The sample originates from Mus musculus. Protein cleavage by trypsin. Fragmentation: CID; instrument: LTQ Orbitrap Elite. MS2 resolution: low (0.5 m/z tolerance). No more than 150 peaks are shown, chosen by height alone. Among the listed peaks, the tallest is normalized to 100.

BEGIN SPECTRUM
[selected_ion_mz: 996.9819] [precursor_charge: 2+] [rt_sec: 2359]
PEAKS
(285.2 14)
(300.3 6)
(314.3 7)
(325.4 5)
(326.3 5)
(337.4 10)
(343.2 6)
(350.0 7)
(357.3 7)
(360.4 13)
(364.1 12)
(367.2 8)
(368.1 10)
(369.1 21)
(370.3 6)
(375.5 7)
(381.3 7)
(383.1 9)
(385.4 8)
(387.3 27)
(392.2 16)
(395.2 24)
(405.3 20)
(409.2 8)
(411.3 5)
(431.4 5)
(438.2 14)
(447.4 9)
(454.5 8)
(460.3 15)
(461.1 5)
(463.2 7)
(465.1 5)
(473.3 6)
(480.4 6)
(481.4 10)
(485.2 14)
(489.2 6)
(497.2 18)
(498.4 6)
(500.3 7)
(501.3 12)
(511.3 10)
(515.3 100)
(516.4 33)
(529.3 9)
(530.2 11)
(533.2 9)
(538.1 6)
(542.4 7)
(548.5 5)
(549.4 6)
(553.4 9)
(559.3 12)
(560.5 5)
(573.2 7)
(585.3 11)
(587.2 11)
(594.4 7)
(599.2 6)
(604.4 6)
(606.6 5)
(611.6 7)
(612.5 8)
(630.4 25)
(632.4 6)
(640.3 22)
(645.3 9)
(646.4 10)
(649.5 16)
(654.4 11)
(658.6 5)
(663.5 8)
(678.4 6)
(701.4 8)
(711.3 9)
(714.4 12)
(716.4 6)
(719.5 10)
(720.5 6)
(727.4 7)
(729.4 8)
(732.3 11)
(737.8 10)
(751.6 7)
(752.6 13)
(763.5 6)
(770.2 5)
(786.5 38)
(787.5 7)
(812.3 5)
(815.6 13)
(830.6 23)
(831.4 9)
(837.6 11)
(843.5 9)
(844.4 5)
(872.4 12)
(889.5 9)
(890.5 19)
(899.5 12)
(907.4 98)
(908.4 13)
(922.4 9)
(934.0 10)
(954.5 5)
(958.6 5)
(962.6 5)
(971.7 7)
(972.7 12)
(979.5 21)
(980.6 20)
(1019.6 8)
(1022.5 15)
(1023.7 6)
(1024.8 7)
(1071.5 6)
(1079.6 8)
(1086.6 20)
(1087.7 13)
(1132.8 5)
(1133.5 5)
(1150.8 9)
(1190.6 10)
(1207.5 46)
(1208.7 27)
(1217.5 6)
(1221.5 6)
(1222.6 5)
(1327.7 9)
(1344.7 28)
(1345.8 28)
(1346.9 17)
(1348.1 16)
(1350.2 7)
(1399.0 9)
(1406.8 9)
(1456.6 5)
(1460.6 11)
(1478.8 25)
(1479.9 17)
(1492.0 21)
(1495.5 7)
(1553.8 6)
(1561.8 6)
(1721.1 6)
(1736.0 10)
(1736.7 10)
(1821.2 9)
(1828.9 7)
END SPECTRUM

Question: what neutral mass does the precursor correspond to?
1991.949 Da; that is (m/z − 1.00728) times 2.

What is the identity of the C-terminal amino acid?
Arginine, i.e. R.

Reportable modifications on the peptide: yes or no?
No, nothing to report.

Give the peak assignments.
387.3 y3 +LVR; 515.3 y4 +Q; 630.4 y5 +D; 907.4 y7 +NY; 1022.5 y8 +D; 1150.8 y9 +Q; 1207.5 y10 +G; 604.4 y10(2+); 1344.7 y11 +H; 1492.0 y12 +F; 1736.0 y14 +PF; 649.5 b5; 786.5 b6 +H; 843.5 b7 +G; 971.7 b8 +Q; 1086.6 b9 +D; 1478.8 b12 +NYD; 612.5 y5-H2O; 889.5 y7-H2O; 890.5 y7-NH3; 1190.6 y10-NH3; 1327.7 y11-NH3; 337.4 b3-H2O; 485.2 b4-NH3; 632.4 b5-NH3; 954.5 b8-NH3; 1460.6 b12-H2O; 815.6 a7; 516.4 y4 isotope; 787.5 b6 isotope; 844.4 b7 isotope; 908.4 y7 isotope; 1023.7 y8 isotope; 1087.7 b9 isotope; 1208.7 y10 isotope; 1345.8 y11 isotope; 1479.9 b12 isotope

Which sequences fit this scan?
KEPFFHGQDNYDQLVR (99%)

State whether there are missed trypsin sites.
missed=1; after K1.

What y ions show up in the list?
y3, y4, y5, y7, y8, y9, y10, y11, y12 and y14.